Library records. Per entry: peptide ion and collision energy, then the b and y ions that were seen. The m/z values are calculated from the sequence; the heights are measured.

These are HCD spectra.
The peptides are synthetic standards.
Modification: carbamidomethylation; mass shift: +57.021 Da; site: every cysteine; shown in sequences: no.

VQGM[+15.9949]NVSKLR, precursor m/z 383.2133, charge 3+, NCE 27
m/z 175.119 intensity 0.157 id y(1)+, m/z 208.653 intensity 0.067 id y(3)++, m/z 228.134 intensity 0.135 id b(2)+, m/z 252.169 intensity 0.022 id y(4)++, m/z 288.203 intensity 0.146 id y(2)+, m/z 301.703 intensity 0.022 id y(5)++, m/z 358.724 intensity 0.112 id y(6)++, m/z 416.298 intensity 0.146 id y(3)+, m/z 432.242 intensity 0.101 id y(7)++, m/z 460.753 intensity 1.000 id y(8)++,
m/z 503.330 intensity 0.798 id y(4)+, m/z 524.782 intensity 0.326 id y(9)++, m/z 546.234 intensity 0.034 id b(5)+, m/z 602.398 intensity 0.146 id y(5)+, m/z 716.441 intensity 0.281 id y(6)+, m/z 863.477 intensity 0.022 id y(7)+

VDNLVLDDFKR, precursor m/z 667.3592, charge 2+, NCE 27
m/z 175.119 intensity 0.080 id y(1)+, m/z 215.103 intensity 0.080 id b(2)+, m/z 303.214 intensity 0.020 id y(2)+, m/z 329.146 intensity 0.440 id b(3)+, m/z 397.214 intensity 0.060 id y(6)++, m/z 442.230 intensity 0.420 id b(4)+, m/z 446.748 intensity 0.040 id y(7)++, m/z 450.282 intensity 0.080 id y(3)+, m/z 503.290 intensity 0.040 id y(8)++, m/z 541.298 intensity 0.150 id b(5)+,
m/z 560.311 intensity 0.360 id y(9)++, m/z 565.309 intensity 0.140 id y(4)+, m/z 617.825 intensity 0.190 id y(10)++, m/z 654.382 intensity 0.030 id b(6)+, m/z 680.336 intensity 0.330 id y(5)+, m/z 769.409 intensity 0.010 id b(7)+, m/z 793.420 intensity 1.000 id y(6)+, m/z 884.436 intensity 0.010 id b(8)+, m/z 892.489 intensity 0.710 id y(7)+, m/z 1005.573 intensity 0.110 id y(8)+,
m/z 1119.616 intensity 0.070 id y(9)+, m/z 1234.643 intensity 0.030 id y(10)+

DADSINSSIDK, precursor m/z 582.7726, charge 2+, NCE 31
m/z 147.113 intensity 0.103 id y(1)+, m/z 187.071 intensity 0.793 id b(2)+, m/z 262.140 intensity 0.253 id y(2)+, m/z 302.098 intensity 0.368 id b(3)+, m/z 375.224 intensity 0.103 id y(3)+, m/z 388.711 intensity 0.023 id y(7)++, m/z 389.130 intensity 0.241 id b(4)+, m/z 462.256 intensity 0.161 id y(4)+, m/z 502.214 intensity 0.023 id b(5)+, m/z 549.288 intensity 0.299 id y(5)+,
m/z 663.331 intensity 1.000 id y(6)+, m/z 776.415 intensity 0.379 id y(7)+, m/z 863.447 intensity 0.517 id y(8)+, m/z 978.474 intensity 0.667 id y(9)+

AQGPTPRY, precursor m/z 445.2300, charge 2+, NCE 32
m/z 200.103 intensity 0.210 id b(2)+, m/z 257.124 intensity 0.040 id b(3)+, m/z 317.171 intensity 0.030 id y(5)++, m/z 435.235 intensity 0.190 id y(3)+, m/z 536.283 intensity 0.050 id y(4)+, m/z 633.336 intensity 0.180 id y(5)+, m/z 690.357 intensity 1.000 id y(6)+

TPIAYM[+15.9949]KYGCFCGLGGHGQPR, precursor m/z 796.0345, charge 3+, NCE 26
m/z 272.172 intensity 0.444 id y(2)+, m/z 312.192 intensity 0.333 id b(3)+, m/z 383.229 intensity 0.556 id b(4)+, m/z 439.733 intensity 0.222 id y(9)++, m/z 457.252 intensity 0.333 id y(4)+, m/z 519.749 intensity 0.222 id y(10)++, m/z 546.292 intensity 0.111 id b(5)+, m/z 593.283 intensity 0.222 id y(11)++, m/z 594.311 intensity 0.222 id y(5)+, m/z 651.332 intensity 0.222 id y(6)+,
m/z 673.298 intensity 0.111 id y(12)++, m/z 701.809 intensity 0.222 id y(13)++, m/z 708.354 intensity 1.000 id y(7)+, m/z 783.340 intensity 0.333 id y(14)++, m/z 821.438 intensity 0.222 id y(8)+, m/z 847.388 intensity 0.556 id y(15)++, m/z 878.459 intensity 0.444 id y(9)+, m/z 920.906 intensity 0.556 id y(16)++, m/z 1002.437 intensity 0.778 id y(17)++, m/z 1037.956 intensity 0.889 id y(18)++,
m/z 1057.966 intensity 0.222 id b(19)++, m/z 1094.498 intensity 0.556 id y(19)++, m/z 1143.024 intensity 0.111 id y(20)++, m/z 1185.558 intensity 0.111 id y(11)+, m/z 1565.674 intensity 0.111 id y(14)+

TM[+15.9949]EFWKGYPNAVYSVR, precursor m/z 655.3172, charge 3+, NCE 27
m/z 175.119 intensity 0.090 id y(1)+, m/z 249.090 intensity 0.410 id b(2)+, m/z 262.645 intensity 0.020 id y(4)++, m/z 274.187 intensity 0.020 id y(2)+, m/z 312.179 intensity 0.020 id y(5)++, m/z 361.219 intensity 0.160 id y(3)+, m/z 378.133 intensity 0.210 id b(3)+, m/z 448.702 intensity 0.040 id b(7)++, m/z 453.246 intensity 0.700 id y(8)++, m/z 524.283 intensity 0.900 id y(4)+,
m/z 525.201 intensity 0.100 id b(4)+, m/z 530.234 intensity 0.050 id b(8)++, m/z 534.777 intensity 0.020 id y(9)++, m/z 578.760 intensity 0.020 id b(9)++, m/z 623.351 intensity 0.470 id y(5)+, m/z 627.336 intensity 0.260 id y(11)++, m/z 635.782 intensity 0.090 id b(10)++, m/z 671.300 intensity 0.140 id b(11)++, m/z 694.388 intensity 0.390 id y(6)+, m/z 711.281 intensity 0.070 id b(5)+,
m/z 720.375 intensity 0.300 id y(12)++, m/z 793.909 intensity 0.340 id y(13)++, m/z 808.431 intensity 0.270 id y(7)+, m/z 839.376 intensity 0.020 id b(6)+, m/z 858.431 intensity 1.000 id y(14)++, m/z 896.397 intensity 0.070 id b(7)+, m/z 905.484 intensity 0.670 id y(8)+, m/z 931.948 intensity 0.100 id y(15)++, m/z 1059.460 intensity 0.290 id b(8)+, m/z 1068.547 intensity 0.050 id y(9)+,
m/z 1125.569 intensity 0.320 id y(10)+, m/z 1253.664 intensity 0.040 id y(11)+, m/z 1270.556 intensity 0.010 id b(10)+, m/z 1341.593 intensity 0.040 id b(11)+

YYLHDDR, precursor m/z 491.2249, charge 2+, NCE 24
m/z 175.119 intensity 0.130 id y(1)+, m/z 271.620 intensity 0.210 id y(4)++, m/z 290.146 intensity 0.360 id y(2)+, m/z 327.134 intensity 0.600 id b(2)+, m/z 328.162 intensity 0.690 id y(5)++, m/z 405.173 intensity 0.200 id y(3)+, m/z 409.693 intensity 0.450 id y(6)++, m/z 440.218 intensity 0.060 id b(3)+, m/z 542.232 intensity 0.730 id y(4)+, m/z 577.277 intensity 0.040 id b(4)+,
m/z 655.316 intensity 1.000 id y(5)+, m/z 692.304 intensity 0.140 id b(5)+, m/z 807.331 intensity 0.040 id b(6)+, m/z 818.379 intensity 0.140 id y(6)+

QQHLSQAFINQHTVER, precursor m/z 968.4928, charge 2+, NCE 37
m/z 175.119 intensity 0.280 id y(1)+, m/z 257.124 intensity 0.110 id b(2)+, m/z 304.162 intensity 0.080 id y(2)+, m/z 394.183 intensity 0.560 id b(3)+, m/z 403.230 intensity 0.090 id y(3)+, m/z 504.278 intensity 0.190 id y(4)+, m/z 507.267 intensity 0.050 id b(4)+, m/z 594.299 intensity 0.100 id b(5)+, m/z 641.337 intensity 0.270 id y(5)+, m/z 769.395 intensity 0.200 id y(6)+,
m/z 793.395 intensity 0.040 id b(7)+, m/z 840.434 intensity 0.090 id y(14)++, m/z 883.438 intensity 0.390 id y(7)+, m/z 996.522 intensity 0.270 id y(8)+, m/z 1143.591 intensity 0.450 id y(9)+, m/z 1214.628 intensity 0.440 id y(10)+, m/z 1342.686 intensity 0.290 id y(11)+, m/z 1429.718 intensity 1.000 id y(12)+, m/z 1542.802 intensity 0.450 id y(13)+, m/z 1679.861 intensity 0.140 id y(14)+

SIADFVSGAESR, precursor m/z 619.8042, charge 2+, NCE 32
m/z 175.119 intensity 0.080 id y(1)+, m/z 201.123 intensity 0.670 id b(2)+, m/z 262.151 intensity 0.190 id y(2)+, m/z 272.160 intensity 0.110 id b(3)+, m/z 387.187 intensity 0.170 id b(4)+, m/z 391.194 intensity 0.040 id y(3)+, m/z 462.231 intensity 0.040 id y(4)+, m/z 519.252 intensity 0.290 id y(5)+, m/z 534.256 intensity 0.040 id b(5)+, m/z 606.284 intensity 1.000 id y(6)+,
m/z 633.324 intensity 0.010 id b(6)+, m/z 705.353 intensity 0.520 id y(7)+, m/z 852.421 intensity 0.360 id y(8)+, m/z 967.448 intensity 0.300 id y(9)+, m/z 1038.485 intensity 0.630 id y(10)+

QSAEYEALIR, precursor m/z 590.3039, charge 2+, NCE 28
m/z 175.119 intensity 0.210 id y(1)+, m/z 216.098 intensity 0.180 id b(2)+, m/z 287.135 intensity 0.070 id b(3)+, m/z 288.203 intensity 0.190 id y(2)+, m/z 382.719 intensity 0.040 id y(6)++, m/z 401.287 intensity 0.200 id y(3)+, m/z 416.178 intensity 0.040 id b(4)+, m/z 472.324 intensity 0.500 id y(4)+, m/z 482.759 intensity 0.010 id y(8)++, m/z 601.367 intensity 0.750 id y(5)+,
m/z 764.430 intensity 1.000 id y(6)+, m/z 893.473 intensity 0.350 id y(7)+, m/z 964.510 intensity 0.540 id y(8)+, m/z 1051.542 intensity 0.210 id y(9)+

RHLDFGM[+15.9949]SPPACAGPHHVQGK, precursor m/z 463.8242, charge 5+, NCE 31
m/z 147.113 intensity 0.190 id y(1)+, m/z 204.134 intensity 0.250 id y(2)+, m/z 261.643 intensity 0.120 id b(4)++, m/z 284.664 intensity 0.030 id y(5)++, m/z 291.806 intensity 0.050 id b(7)+++, m/z 294.167 intensity 0.100 id b(2)+, m/z 332.193 intensity 0.140 id y(3)+, m/z 335.177 intensity 0.110 id b(5)++, m/z 353.193 intensity 0.030 id y(6)++, m/z 363.688 intensity 1.000 id b(6)++,
m/z 401.720 intensity 0.030 id y(7)++, m/z 407.251 intensity 0.080 id b(3)+, m/z 420.208 intensity 0.080 id y(12)+++, m/z 430.230 intensity 0.110 id y(8)++, m/z 431.261 intensity 0.140 id y(4)+, m/z 437.205 intensity 0.800 id b(7)++, m/z 452.559 intensity 0.140 id y(13)+++, m/z 465.749 intensity 0.120 id y(9)++, m/z 480.721 intensity 0.410 id b(8)++, m/z 522.278 intensity 0.300 id b(4)+,
m/z 529.248 intensity 0.080 id b(9)++, m/z 545.764 intensity 0.360 id y(10)++, m/z 568.320 intensity 0.170 id y(5)+, m/z 581.283 intensity 0.360 id y(11)++, m/z 613.293 intensity 0.060 id b(11)++, m/z 629.809 intensity 0.810 id y(12)++, m/z 669.347 intensity 0.150 id b(5)+, m/z 678.336 intensity 0.130 id y(13)++, m/z 705.379 intensity 0.060 id y(6)+, m/z 726.368 intensity 0.530 id b(6)+,
m/z 802.432 intensity 0.120 id y(7)+, m/z 859.453 intensity 0.170 id y(8)+, m/z 873.404 intensity 0.110 id b(7)+, m/z 874.393 intensity 0.050 id b(16)++, m/z 930.490 intensity 0.120 id y(9)+, m/z 960.436 intensity 0.030 id b(8)+, m/z 1090.521 intensity 0.060 id y(10)+, m/z 1161.558 intensity 0.030 id y(11)+

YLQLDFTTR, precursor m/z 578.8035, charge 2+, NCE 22
m/z 175.119 intensity 0.040 id y(1)+, m/z 276.167 intensity 0.090 id y(2)+, m/z 277.155 intensity 0.970 id b(2)+, m/z 320.158 intensity 0.020 id y(5)++, m/z 377.214 intensity 0.210 id y(3)+, m/z 405.213 intensity 0.720 id b(3)+, m/z 440.730 intensity 0.870 id y(7)++, m/z 497.272 intensity 0.230 id y(8)++, m/z 518.297 intensity 0.140 id b(4)+, m/z 524.283 intensity 0.240 id y(4)+,
m/z 633.324 intensity 0.070 id b(5)+, m/z 639.310 intensity 0.530 id y(5)+, m/z 752.394 intensity 0.740 id y(6)+, m/z 780.393 intensity 0.020 id b(6)+, m/z 880.452 intensity 1.000 id y(7)+, m/z 881.440 intensity 0.320 id b(7)+, m/z 993.536 intensity 0.060 id y(8)+

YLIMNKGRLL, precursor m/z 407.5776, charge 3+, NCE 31
m/z 132.102 intensity 0.040 id y(1)+, m/z 277.155 intensity 0.200 id b(2)+, m/z 293.705 intensity 0.070 id y(5)++, m/z 350.727 intensity 0.360 id y(6)++, m/z 390.239 intensity 0.030 id b(3)+, m/z 401.287 intensity 0.060 id y(3)+, m/z 416.247 intensity 0.950 id y(7)++, m/z 458.309 intensity 0.680 id y(4)+, m/z 472.789 intensity 1.000 id y(8)++, m/z 529.331 intensity 0.530 id y(9)++,
m/z 586.404 intensity 0.370 id y(5)+, m/z 700.446 intensity 0.960 id y(6)+, m/z 831.487 intensity 0.710 id y(7)+, m/z 944.571 intensity 0.030 id y(8)+